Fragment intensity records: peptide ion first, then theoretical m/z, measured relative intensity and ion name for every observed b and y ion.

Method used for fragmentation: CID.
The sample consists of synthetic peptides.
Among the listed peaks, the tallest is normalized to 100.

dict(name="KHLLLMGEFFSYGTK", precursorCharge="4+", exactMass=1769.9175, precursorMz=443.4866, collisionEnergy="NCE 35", m_z=[978.457, 922.518, 849.414, 793.475, 762.389, 753.389, 736.454, 733.879, 702.346, 652.347, 640.305, 608.831, 605.413, 555.277, 548.281, 542.278, 535.297, 518.243, 492.329, 489.732, 489.588, 468.245, 461.763, 435.234, 425.211, 406.223, 397.241, 379.245, 368.731, 357.200, 351.676, 308.177, 305.182, 303.210, 278.142, 266.161, 265.163, 248.160, 246.668, 246.156, 234.626, 190.126, 164.781, 153.095, 147.113, 127.087], int=[1, 1, 1, 1, 1, 1, 1, 1, 6, 15, 1, 41, 3, 41, 2, 4, 100, 1, 5, 3, 3, 17, 21, 25, 23, 16, 8, 4, 10, 3, 8, 2, 20, 12, 13, 1, 1, 1, 3, 3, 6, 1, 1, 1, 3, 1], annotation=["y8", "b8", "y7", "b7", "b13(2+)", "y13(2+)", "b6", "b12(2+)", "y6", "b11(2+)", "y11(2+)", "b10(2+)", "b5", "y5", "y14(3+)", "b14(3+)", "b9(2+)", "y9(2+)", "b4", "y8(2+)", "b12(3+)", "y4", "b8(2+)", "b11(3+)", "y7(2+)", "b10(3+)", "b7(2+)", "b3", "b6(2+)", "b9(3+)", "y6(2+)", "b8(3+)", "y3", "b5(2+)", "y5(2+)", "b2", "b7(3+)", "y2", "b4(2+)", "b6(3+)", "y4(2+)", "b3(2+)", "b4(3+)", "y3(2+)", "y1", "b3(3+)"])

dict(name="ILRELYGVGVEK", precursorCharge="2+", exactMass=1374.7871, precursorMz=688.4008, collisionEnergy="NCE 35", m_z=[1262.710, 1229.689, 1149.626, 1100.646, 1001.578, 993.525, 944.556, 864.483, 845.488, 788.466, 751.398, 631.859, 625.403, 615.348, 588.335, 575.317, 550.827, 531.314, 512.319, 501.293, 497.266, 432.245, 423.248, 383.277, 376.203, 375.224, 276.155, 227.175], int=[1, 74, 5, 100, 64, 18, 93, 9, 28, 45, 26, 14, 25, 3, 39, 11, 3, 12, 13, 5, 1, 60, 3, 11, 1, 7, 29, 2], annotation=["y11", "b11", "y10", "b10", "b9", "y9", "b8", "y8", "b7", "b6", "y7", "y11(2+)", "b5", "b11(2+)", "y6", "y10(2+)", "b10(2+)", "y5", "b4", "b9(2+)", "y9(2+)", "y4", "b7(2+)", "b3", "y7(2+)", "y3", "y2", "b2"])

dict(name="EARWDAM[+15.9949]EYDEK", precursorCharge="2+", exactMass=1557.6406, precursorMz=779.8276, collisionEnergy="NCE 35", m_z=[1429.605, 1412.542, 1358.568, 1283.500, 1202.467, 1168.473, 1016.388, 1005.409, 901.361, 876.367, 830.324, 729.331, 715.306, 706.775, 683.288, 679.788, 658.294, 642.253, 601.737, 584.740, 554.246, 543.267, 503.208, 451.184, 438.687, 391.182, 365.169, 357.188, 276.155], int=[1, 26, 1, 100, 13, 21, 5, 27, 47, 11, 5, 13, 98, 5, 47, 7, 59, 2, 2, 1, 26, 4, 2, 1, 1, 13, 1, 7, 35], annotation=["y11", "b11", "y10", "b10", "y9", "b9", "y8", "b8", "y7", "b7", "y6", "b6", "y11(2+)", "b11(2+)", "y5", "y10(2+)", "b5", "b10(2+)", "y9(2+)", "b9(2+)", "y4", "b4", "b8(2+)", "y7(2+)", "b7(2+)", "y3", "b6(2+)", "b3", "y2"])

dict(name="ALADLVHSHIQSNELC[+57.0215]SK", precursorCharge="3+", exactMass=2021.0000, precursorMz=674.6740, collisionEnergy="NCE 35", m_z=[1628.839, 1538.738, 1515.755, 1439.670, 1386.712, 1302.611, 1272.670, 1215.579, 1185.637, 1078.520, 1057.579, 975.989, 965.436, 944.495, 938.455, 919.447, 894.939, 883.928, 837.377, 826.415, 807.436, 769.873, 758.381, 750.345, 720.404, 720.338, 693.860, 651.809, 636.838, 636.302, 608.293, 593.322, 583.345, 539.763, 529.293, 507.260, 484.277, 483.221, 419.192, 404.222, 394.175, 371.193, 318.655, 256.166, 254.133, 234.145, 197.591], int=[1, 1, 1, 1, 1, 2, 1, 2, 1, 3, 2, 1, 10, 7, 1, 100, 3, 33, 14, 23, 1, 32, 4, 4, 34, 34, 1, 25, 3, 3, 5, 10, 4, 5, 3, 5, 4, 1, 1, 1, 3, 5, 1, 1, 1, 1, 1], annotation=["b15", "y13", "b14", "y12", "b13", "y11", "b12", "y10", "b11", "y9", "b10", "y17(2+)", "y8", "b9", "b17(2+)", "y16(2+)", "b16(2+)", "y15(2+)", "y7", "y14(2+)", "b8", "y13(2+)", "b14(2+)", "y6", "b7", "y12(2+)", "b13(2+)", "y11(2+)", "b12(2+)", "y5", "y10(2+)", "b11(2+)", "b6", "y9(2+)", "b10(2+)", "y4", "b5", "y8(2+)", "y7(2+)", "b8(2+)", "y3", "b4", "y5(2+)", "b3", "y4(2+)", "y2", "y3(2+)"])

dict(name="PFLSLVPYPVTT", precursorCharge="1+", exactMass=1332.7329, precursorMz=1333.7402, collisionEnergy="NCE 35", m_z=[1236.688, 1214.682, 1113.634, 1089.619, 1014.566, 976.535, 917.513, 889.503, 776.419, 754.450, 677.350, 657.397, 580.298, 558.329, 445.245, 417.234], int=[1, 23, 31, 2, 3, 2, 33, 6, 13, 4, 100, 35, 2, 14, 2, 12], annotation=["y11", "b11", "b10", "y10", "b9", "y9", "b8", "y8", "y7", "b7", "y6", "b6", "y5", "b5", "b4", "y4"])

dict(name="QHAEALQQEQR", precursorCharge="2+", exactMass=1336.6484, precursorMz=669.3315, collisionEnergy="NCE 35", m_z=[1163.544, 1072.538, 1035.485, 1001.501, 906.443, 872.458, 801.421, 778.384, 688.337, 650.326, 605.302, 582.276, 560.279, 537.242, 501.254, 466.204, 436.733, 432.220, 389.696, 337.162, 303.178, 266.125], int=[8, 99, 16, 45, 7, 79, 53, 14, 100, 32, 23, 4, 59, 9, 1, 11, 1, 25, 1, 9, 42, 18], annotation=["b10", "y9", "b9", "y8", "b8", "y7", "y6", "b7", "y5", "b6", "y10(2+)", "b10(2+)", "y4", "b5", "y8(2+)", "b4", "y7(2+)", "y3", "b7(2+)", "b3", "y2", "b2"])

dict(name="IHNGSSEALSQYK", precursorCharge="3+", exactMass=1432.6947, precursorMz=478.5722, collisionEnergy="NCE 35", m_z=[1124.533, 1012.495, 925.463, 909.442, 838.430, 796.358, 725.321, 709.388, 644.302, 638.351, 596.279, 592.283, 562.770, 535.262, 525.267, 509.247, 506.751, 498.741, 463.235, 455.225, 438.235, 422.215, 419.719, 398.683, 365.193, 363.164, 355.198, 319.679, 310.176, 298.643, 263.137, 255.127, 251.150, 219.621, 211.611, 183.100, 147.113], int=[1, 1, 1, 1, 1, 28, 18, 28, 11, 51, 4, 2, 14, 1, 100, 5, 1, 12, 3, 61, 15, 1, 4, 68, 1, 26, 15, 18, 12, 1, 2, 1, 2, 1, 1, 1, 1], annotation=["b11", "y9", "y8", "b9", "y7", "b8", "b7", "y6", "b12(2+)", "y5", "b6", "y11(2+)", "b11(2+)", "y10(2+)", "y4", "b5", "y9(2+)", "b10(2+)", "y8(2+)", "b9(2+)", "y3", "b4", "y7(2+)", "b8(2+)", "b3", "b7(2+)", "y6(2+)", "y5(2+)", "y2", "b6(2+)", "y4(2+)", "b5(2+)", "b2", "y3(2+)", "b4(2+)", "b3(2+)", "y1"])

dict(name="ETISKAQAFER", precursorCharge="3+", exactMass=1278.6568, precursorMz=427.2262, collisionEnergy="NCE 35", m_z=[849.458, 829.441, 758.404, 721.363, 650.326, 630.346, 575.814, 559.309, 553.280, 525.291, 522.267, 488.759, 468.749, 451.230, 431.214, 425.233, 415.224, 379.706, 361.185, 315.676, 304.162, 280.158, 261.637, 231.098, 226.119, 175.119], int=[1, 1, 1, 3, 4, 1, 2, 1, 1, 16, 38, 1, 100, 22, 1, 1, 32, 1, 16, 1, 8, 8, 8, 1, 6, 4], annotation=["y7", "b8", "b7", "y6", "y5", "b6", "y10(2+)", "b5", "b10(2+)", "y9(2+)", "y4", "b9(2+)", "y8(2+)", "y3", "b4", "y7(2+)", "b8(2+)", "b7(2+)", "y6(2+)", "b6(2+)", "y2", "b5(2+)", "y4(2+)", "b2", "y3(2+)", "y1"])

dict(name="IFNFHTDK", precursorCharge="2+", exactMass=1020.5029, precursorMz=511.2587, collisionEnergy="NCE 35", m_z=[908.426, 875.405, 761.358, 760.378, 659.330, 647.315, 522.271, 500.246, 454.717, 438.206, 381.182, 380.692, 375.203, 363.187, 330.169, 324.161, 262.140, 261.160, 250.627, 147.113], int=[22, 9, 100, 5, 8, 21, 1, 13, 35, 1, 8, 1, 7, 12, 1, 1, 8, 18, 1, 1], annotation=["y7", "b7", "y6", "b6", "b5", "y5", "b4", "y4", "y7(2+)", "b7(2+)", "y6(2+)", "b6(2+)", "b3", "y3", "b5(2+)", "y5(2+)", "y2", "b2", "y4(2+)", "y1"])

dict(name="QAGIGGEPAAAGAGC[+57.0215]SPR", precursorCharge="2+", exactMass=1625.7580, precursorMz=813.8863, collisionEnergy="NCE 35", m_z=[1452.654, 1427.670, 1370.648, 1355.601, 1268.569, 1257.564, 1200.543, 1143.521, 1108.538, 1051.517, 1014.479, 980.480, 923.458, 917.426, 852.421, 846.389, 781.384, 775.352, 749.857, 714.338, 710.347, 704.314, 685.828, 647.293, 629.286, 613.294, 600.775, 576.256, 572.264, 519.234, 507.743, 484.251, 459.217, 427.230, 370.208, 359.204, 272.172, 257.124], int=[1, 2, 2, 1, 2, 22, 8, 4, 1, 4, 100, 1, 6, 1, 5, 13, 4, 23, 2, 14, 1, 26, 3, 4, 5, 15, 1, 13, 1, 2, 5, 1, 1, 1, 3, 4, 2, 1], annotation=["b17", "y16", "y15", "b16", "b15", "y14", "y13", "y12", "b14", "b13", "y11", "b12", "b11", "y10", "b10", "y9", "b9", "y8", "y17(2+)", "y16(2+)", "b8", "y7", "y15(2+)", "y6", "y14(2+)", "b7", "y13(2+)", "y5", "y12(2+)", "y4", "y11(2+)", "b6", "y10(2+)", "b5", "b4", "y3", "y2", "b3"])

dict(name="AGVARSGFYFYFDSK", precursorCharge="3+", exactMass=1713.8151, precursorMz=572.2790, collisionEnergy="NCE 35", m_z=[1260.557, 1219.589, 1173.525, 1116.504, 1056.526, 969.435, 909.458, 822.396, 806.372, 793.886, 784.862, 746.394, 744.351, 741.346, 708.833, 683.833, 659.304, 630.782, 610.298, 599.326, 587.266, 558.755, 542.305, 528.767, 496.240, 485.221, 455.272, 455.233, 403.690, 373.701, 349.172, 330.155, 300.167, 299.171, 271.656, 234.145, 228.140, 228.134, 175.090], int=[1, 1, 1, 1, 10, 16, 36, 32, 79, 59, 7, 47, 59, 32, 13, 5, 100, 3, 32, 5, 1, 7, 3, 61, 53, 42, 58, 58, 44, 12, 6, 9, 1, 1, 1, 14, 5, 5, 1], annotation=["y10", "b11", "y9", "y8", "b10", "y7", "b9", "y14(2+)", "y6", "y13(2+)", "b14(2+)", "b8", "y12(2+)", "b13(2+)", "y11(2+)", "b12(2+)", "y5", "y10(2+)", "b11(2+)", "b7", "y9(2+)", "y8(2+)", "b6", "b10(2+)", "y4", "y7(2+)", "b5", "b9(2+)", "y6(2+)", "b8(2+)", "y3", "y5(2+)", "b7(2+)", "b4", "b6(2+)", "y2", "b5(2+)", "b3", "y3(2+)"])

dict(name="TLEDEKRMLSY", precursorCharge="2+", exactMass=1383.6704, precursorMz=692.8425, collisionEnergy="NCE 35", m_z=[1283.630, 1203.604, 1170.546, 1116.572, 1041.503, 1003.488, 926.476, 872.447, 797.434, 716.346, 669.339, 642.319, 602.306, 588.251, 585.777, 558.790, 521.255, 513.238, 502.247, 459.209, 436.727, 399.221, 382.197, 344.182, 335.173, 269.113, 215.139], int=[1, 4, 37, 19, 37, 13, 34, 14, 50, 1, 47, 34, 100, 29, 94, 27, 31, 4, 3, 13, 5, 7, 4, 11, 1, 19, 19], annotation=["y10", "b10", "y9", "b9", "y8", "b8", "y7", "b7", "y6", "b6", "y5", "y10(2+)", "b10(2+)", "b5", "y9(2+)", "b9(2+)", "y8(2+)", "y4", "b8(2+)", "b4", "b7(2+)", "y6(2+)", "y3", "b3", "y5(2+)", "y2", "b2"])

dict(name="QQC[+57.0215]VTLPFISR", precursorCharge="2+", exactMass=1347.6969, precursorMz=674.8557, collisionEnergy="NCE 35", m_z=[1220.646, 1174.593, 1092.587, 1087.560, 974.476, 932.556, 833.488, 827.408, 732.440, 730.355, 619.356, 617.271, 546.797, 522.303, 516.224, 417.248, 417.155, 375.235, 366.724, 310.182, 262.151, 257.124], int=[1, 2, 12, 2, 3, 9, 52, 1, 20, 6, 100, 3, 7, 2, 3, 1, 1, 3, 1, 1, 6, 3], annotation=["y10", "b10", "y9", "b9", "b8", "y8", "y7", "b7", "y6", "b6", "y5", "b5", "y9(2+)", "y4", "b4", "y7(2+)", "b3", "y3", "y6(2+)", "y5(2+)", "y2", "b2"])

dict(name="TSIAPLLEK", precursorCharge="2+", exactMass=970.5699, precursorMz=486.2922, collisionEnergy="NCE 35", m_z=[870.529, 825.472, 783.497, 696.429, 670.413, 599.376, 583.345, 502.324, 470.261, 435.768, 392.252, 389.239, 373.208, 302.171, 300.192, 276.155, 189.087, 147.113], int=[3, 4, 95, 5, 100, 84, 2, 1, 2, 3, 27, 4, 35, 19, 6, 4, 29, 2], annotation=["y8", "b8", "y7", "b7", "y6", "y5", "b6", "y4", "b5", "y8(2+)", "y7(2+)", "y3", "b4", "b3", "y5(2+)", "y2", "b2", "y1"])